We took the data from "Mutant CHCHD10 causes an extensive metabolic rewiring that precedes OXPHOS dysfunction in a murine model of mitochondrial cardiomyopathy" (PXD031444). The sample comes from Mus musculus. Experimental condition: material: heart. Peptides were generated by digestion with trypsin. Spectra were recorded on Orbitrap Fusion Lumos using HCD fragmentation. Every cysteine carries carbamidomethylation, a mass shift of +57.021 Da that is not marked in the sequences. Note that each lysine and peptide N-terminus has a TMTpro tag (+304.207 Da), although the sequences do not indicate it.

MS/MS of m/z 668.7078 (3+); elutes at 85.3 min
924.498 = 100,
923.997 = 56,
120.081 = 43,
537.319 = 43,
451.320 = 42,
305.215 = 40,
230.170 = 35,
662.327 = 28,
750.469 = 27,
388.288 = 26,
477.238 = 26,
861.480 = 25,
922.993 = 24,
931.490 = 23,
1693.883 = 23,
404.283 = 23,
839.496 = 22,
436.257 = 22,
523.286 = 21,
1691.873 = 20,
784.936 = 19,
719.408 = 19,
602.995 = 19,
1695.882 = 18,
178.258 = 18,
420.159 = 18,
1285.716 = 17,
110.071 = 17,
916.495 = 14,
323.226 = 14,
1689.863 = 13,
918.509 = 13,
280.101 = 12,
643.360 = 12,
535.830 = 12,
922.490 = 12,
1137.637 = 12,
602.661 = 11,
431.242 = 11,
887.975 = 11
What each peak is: none made
Putative IDs: no peptide assigned
Neutral mass: 2003.102 Da